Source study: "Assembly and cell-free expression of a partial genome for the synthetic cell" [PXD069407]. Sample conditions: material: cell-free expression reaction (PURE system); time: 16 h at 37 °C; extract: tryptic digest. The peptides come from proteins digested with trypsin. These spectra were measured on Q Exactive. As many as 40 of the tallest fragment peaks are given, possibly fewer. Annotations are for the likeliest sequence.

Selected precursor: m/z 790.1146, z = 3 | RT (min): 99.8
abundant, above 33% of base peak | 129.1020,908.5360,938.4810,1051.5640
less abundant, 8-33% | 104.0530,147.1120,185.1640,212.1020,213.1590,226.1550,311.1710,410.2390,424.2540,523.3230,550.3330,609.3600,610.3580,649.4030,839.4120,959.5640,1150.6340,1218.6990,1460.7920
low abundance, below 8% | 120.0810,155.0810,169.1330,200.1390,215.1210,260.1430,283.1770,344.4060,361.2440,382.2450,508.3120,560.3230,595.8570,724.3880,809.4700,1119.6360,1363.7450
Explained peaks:
147.1120 → y1
361.2440 → y3
508.3120 → y4
609.3600 → y5
724.3880 → y6
839.4120 → y7
938.4810 → y8
1051.5640 → y9
1150.6340 → y10
1363.7450 → y13
1460.7920 → y14
260.1430 → b2
809.4700 → b7
908.5360 → b8
1119.6360 → b11
560.3230 → b11^2
1218.6990 → b12
129.1020 → y1-H2O
155.0810 → internal PG
185.1640 → internal VL-CO
212.1020 → internal PGG
213.1590 → internal VL
226.1550 → internal KP
311.1710 → internal VPGG
410.2390 → internal PGGVV
424.2540 → internal PVQV
523.3230 → internal PGGVVL
550.3330 → internal PKPVQ
649.4030 → internal PKPVQV
104.0530 → Imm-M
120.0810 → Imm-F
Hits:
1) MKPKPVQVPGGVVLVDDTFTIK [very high, 99%]
Modified residues: none
Elemental formula: C109H182N26O30S
Precursor mass error: -0.7 ppm
Backbone bonds with an ion: 14 of 21
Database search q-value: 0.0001
Measured neutral mass: 2367.322 Da